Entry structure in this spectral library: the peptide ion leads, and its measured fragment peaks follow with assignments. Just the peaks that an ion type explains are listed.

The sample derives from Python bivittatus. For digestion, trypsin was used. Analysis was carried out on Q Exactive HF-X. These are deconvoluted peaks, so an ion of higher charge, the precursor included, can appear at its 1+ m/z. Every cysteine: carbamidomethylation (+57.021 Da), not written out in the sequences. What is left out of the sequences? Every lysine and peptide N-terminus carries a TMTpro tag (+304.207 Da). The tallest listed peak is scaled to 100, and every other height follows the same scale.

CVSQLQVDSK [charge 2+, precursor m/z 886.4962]
305.214 13 cleaved tag
451.320 21 y1
465.245 14 b1
536.320 4 a2
538.352 21 y2
564.313 9 b2
651.345 7 b3
653.379 10 y3
752.447 10 y4
779.404 14 b4
880.508 7 y5
892.488 13 b5
993.594 7 y6
1020.547 15 b6
1119.615 8 b7
1208.686 6 y8
1234.644 16 b8
1307.754 4 y9
1321.675 5 b9
1771.987 100 prec
Confidence: secure, 99%

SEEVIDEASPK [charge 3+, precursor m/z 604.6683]
159.076 3 AS internal
217.082 5 DE-CO internal
229.118 15 EV internal
231.098 7 EE-CO internal
241.082 11 EE-H2O internal
245.077 23 DE internal
259.092 6 EE internal
305.214 11 cleaved tag
316.114 4 DEA internal
328.187 4 VID internal
358.161 4 EEV internal
392.247 5 b1
451.320 38 y1
521.289 9 b2
548.373 100 y2
617.394 3 y3-H2O
635.405 18 y3
650.332 74 b3
706.443 4 y4
721.406 9 a4
731.390 4 b4-H2O
749.400 86 b4
862.486 18 b5
977.511 19 b6
1106.552 4 b7
Confidence: secure, 99%

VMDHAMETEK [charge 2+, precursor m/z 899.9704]
305.214 11 cleaved tag
376.288 7 a1
404.283 21 b1
451.320 17 y1
535.323 6 b2
580.361 5 y2
650.350 32 b3
681.410 12 y3
759.414 4 a4
787.409 15 b4
810.453 9 y4
830.451 3 a5
858.447 11 b5
941.493 14 y5
989.486 8 b6
1012.530 13 y6
1118.528 11 b7
1149.589 23 y7
1201.567 3 b8-H2O
1219.575 3 b8
1264.615 5 y8
1348.620 7 b9
1395.655 9 y9
1798.930 100 prec
Confidence: secure, 99%